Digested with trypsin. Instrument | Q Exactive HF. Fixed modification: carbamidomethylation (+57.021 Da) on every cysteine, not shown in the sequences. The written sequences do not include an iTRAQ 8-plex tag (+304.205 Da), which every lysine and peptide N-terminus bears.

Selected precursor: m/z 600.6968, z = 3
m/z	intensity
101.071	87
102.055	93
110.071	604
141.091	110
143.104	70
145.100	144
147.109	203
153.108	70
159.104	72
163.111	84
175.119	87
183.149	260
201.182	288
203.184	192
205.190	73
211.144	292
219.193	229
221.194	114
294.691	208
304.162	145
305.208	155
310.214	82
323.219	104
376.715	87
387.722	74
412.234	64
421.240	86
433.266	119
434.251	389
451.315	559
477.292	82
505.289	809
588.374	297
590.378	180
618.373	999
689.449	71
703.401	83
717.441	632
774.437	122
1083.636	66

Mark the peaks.
451.315 y1+, 588.374 y2+, 294.691 y2++, 703.401 y3+, 774.437 y4+, 387.722 y4++, 1083.636 y7+, 434.251 b1+, 505.289 b2+, 618.373 b3+, 717.441 b4+, 477.292 a2+, 590.378 a3+, 689.449 a4+, 183.149 internal PL-CO, 211.144 internal PL, 310.214 internal LVP, 102.055 imm E, 110.071 imm H

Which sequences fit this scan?
EALVPLVADHK
Reliability: high, 99%

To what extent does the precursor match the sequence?
The expected m/z is 600.6995, making the error -4.5 ppm.

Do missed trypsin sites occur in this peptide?
Count: 0.

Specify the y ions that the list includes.
y1, y2, y3, y4 and y7.